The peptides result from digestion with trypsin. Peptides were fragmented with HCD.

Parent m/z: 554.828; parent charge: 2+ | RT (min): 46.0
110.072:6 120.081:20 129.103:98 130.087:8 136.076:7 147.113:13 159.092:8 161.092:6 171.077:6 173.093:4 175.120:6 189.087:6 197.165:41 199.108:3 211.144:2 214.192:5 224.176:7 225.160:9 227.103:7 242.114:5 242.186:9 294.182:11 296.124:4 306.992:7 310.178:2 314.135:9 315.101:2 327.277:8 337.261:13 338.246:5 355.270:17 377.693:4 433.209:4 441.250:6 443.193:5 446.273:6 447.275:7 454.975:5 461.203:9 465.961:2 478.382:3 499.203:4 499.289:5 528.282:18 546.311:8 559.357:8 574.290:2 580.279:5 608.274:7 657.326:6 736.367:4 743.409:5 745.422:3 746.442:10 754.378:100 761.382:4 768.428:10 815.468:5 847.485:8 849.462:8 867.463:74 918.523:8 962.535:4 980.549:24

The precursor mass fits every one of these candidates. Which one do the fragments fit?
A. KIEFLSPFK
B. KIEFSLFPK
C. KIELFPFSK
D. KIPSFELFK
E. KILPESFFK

E
In terms of matched b and y ions, the counts are 7 for A, 5 for B, 5 for C, 7 for D and 13 for E.

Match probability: 90%
Annotated peaks:
| m/z | ion |
|---|---|
| 147.11 | y1 |
| 294.18 | y2 |
| 441.25 | y3 |
| 528.28 | y4 |
| 657.33 | y5 |
| 754.38 | y6 |
| 377.69 | y6^2 |
| 867.46 | y7 |
| 980.55 | y8 |
| 242.19 | b2 |
| 355.27 | b3 |
| 815.47 | b7 |
| 962.54 | b8 |
| 129.10 | y1-H2O |
| 130.09 | y1-NH3 |
| 736.37 | y6-H2O |
| 224.18 | b2-H2O |
| 225.16 | b2-NH3 |
| 337.26 | b3-H2O |
| 338.25 | b3-NH3 |
| 214.19 | a2 |
| 327.28 | a3 |
| 546.31 | prec-NH3^2 |
| 199.11 | PE-CO internal |
| 211.14 | LP internal |
| 227.10 | PE internal |
| 296.12 | PES-H2O internal |
| 314.14 | PES internal |
| 461.20 | PESF internal |
| 608.27 | PESFF internal |
| 120.08 | imm F |